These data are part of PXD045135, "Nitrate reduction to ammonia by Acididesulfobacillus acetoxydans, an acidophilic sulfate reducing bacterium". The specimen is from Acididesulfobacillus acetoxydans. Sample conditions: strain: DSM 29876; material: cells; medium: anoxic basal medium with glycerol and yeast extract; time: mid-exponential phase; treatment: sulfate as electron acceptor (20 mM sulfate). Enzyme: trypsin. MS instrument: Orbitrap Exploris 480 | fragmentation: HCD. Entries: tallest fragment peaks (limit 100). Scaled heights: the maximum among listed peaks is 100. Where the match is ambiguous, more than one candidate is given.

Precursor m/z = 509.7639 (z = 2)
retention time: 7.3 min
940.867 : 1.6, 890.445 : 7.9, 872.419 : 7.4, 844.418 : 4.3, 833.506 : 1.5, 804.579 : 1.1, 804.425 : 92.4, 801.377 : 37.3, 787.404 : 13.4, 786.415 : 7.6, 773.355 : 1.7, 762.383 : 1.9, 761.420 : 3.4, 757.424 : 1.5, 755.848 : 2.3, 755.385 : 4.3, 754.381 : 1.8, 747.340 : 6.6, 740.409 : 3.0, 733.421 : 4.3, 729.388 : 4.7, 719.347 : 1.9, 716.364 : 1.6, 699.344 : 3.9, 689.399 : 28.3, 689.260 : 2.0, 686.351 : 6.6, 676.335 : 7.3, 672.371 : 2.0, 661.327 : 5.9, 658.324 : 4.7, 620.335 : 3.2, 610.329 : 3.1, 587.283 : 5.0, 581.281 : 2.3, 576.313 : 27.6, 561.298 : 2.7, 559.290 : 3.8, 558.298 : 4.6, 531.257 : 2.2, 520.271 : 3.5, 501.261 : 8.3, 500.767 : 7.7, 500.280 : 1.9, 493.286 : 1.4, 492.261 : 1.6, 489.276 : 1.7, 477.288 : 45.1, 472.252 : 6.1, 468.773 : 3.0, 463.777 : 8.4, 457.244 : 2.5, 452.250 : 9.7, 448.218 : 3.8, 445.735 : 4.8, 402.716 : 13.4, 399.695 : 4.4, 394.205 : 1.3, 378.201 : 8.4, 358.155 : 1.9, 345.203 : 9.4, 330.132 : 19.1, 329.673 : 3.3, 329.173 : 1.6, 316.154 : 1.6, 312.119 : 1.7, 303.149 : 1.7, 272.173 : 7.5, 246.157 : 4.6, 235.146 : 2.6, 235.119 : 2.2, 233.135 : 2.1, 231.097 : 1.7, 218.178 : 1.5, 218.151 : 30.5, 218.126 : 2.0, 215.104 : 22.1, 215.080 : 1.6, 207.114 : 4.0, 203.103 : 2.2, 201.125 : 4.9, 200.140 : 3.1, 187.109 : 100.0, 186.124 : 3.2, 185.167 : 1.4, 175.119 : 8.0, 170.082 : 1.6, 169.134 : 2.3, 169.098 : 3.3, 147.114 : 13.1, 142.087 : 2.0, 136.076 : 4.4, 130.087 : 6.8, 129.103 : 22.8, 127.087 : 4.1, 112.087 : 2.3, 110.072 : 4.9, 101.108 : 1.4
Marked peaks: immonium K (101.108) | immonium R-17 (112.087) | y1-18 (129.103) | y1-17 (130.087) | y1 (147.114) | a2 (187.109) | y2-18 (200.140) | y2-17 (201.125) | b2 (215.104) | y2 (218.151) | b3-18 (312.119) | y3-17 (316.154) | b3 (330.132) | y6(2+) (345.203) | y7-17(2+) (394.205) | y7(2+) (402.716) | y8(2+) (452.250) | y4-17 (472.252) | y4 (489.276) | y5-18 (558.298) | y5-17 (559.290) | y5 (576.313) | y6-17 (672.371) | b6 (686.351) | y6 (689.399) | y7-18 (786.415) | y7-17 (787.404) | b7 (801.377) | y7 (804.425) | a8 (844.418) | b8 (872.419)
ID: DVDISRDAK (near certain)
Elemental formula: C41H71N13O17 | Mass error: +4.1 ppm | Share of listed intensity explained: 65% | Bond coverage: 8 of 8 | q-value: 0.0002 | Protein's organism: Acididesulfobacillus acetoxydans